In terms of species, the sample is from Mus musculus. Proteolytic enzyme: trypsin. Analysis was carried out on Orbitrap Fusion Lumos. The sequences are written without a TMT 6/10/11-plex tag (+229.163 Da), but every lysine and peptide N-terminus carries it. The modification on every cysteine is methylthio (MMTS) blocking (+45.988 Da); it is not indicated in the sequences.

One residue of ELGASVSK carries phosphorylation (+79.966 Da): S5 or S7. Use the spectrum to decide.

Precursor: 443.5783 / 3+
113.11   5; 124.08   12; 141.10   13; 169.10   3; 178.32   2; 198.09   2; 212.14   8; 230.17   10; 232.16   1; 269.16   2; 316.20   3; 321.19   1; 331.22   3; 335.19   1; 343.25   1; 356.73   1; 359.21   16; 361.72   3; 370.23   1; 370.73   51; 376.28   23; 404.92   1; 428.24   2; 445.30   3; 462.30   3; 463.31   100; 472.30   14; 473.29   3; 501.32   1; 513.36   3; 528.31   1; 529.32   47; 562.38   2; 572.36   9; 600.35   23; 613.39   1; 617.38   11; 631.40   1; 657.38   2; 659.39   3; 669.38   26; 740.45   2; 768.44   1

site: S5 | peptide: ELGAS[Phospho]VSK. S5 fits y2++ at 232.16, y2 at 463.31 and y3 at 562.38; the alternative, S7, fails to.

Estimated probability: 99%
Ions assigned: 230.17: tag ion; 232.16: y2++; 316.20: y4-H3PO4++; 331.22: a1; 359.21: b1; 376.28: y1; 445.30: y2-H2O; 463.31: y2; 472.30: b2; 501.32: a3; 529.32: b3; 562.38: y3; 572.36: a4; 600.35: b4; 631.40: y4-H3PO4; 669.38: b5-H3PO4; 768.44: b6-H3PO4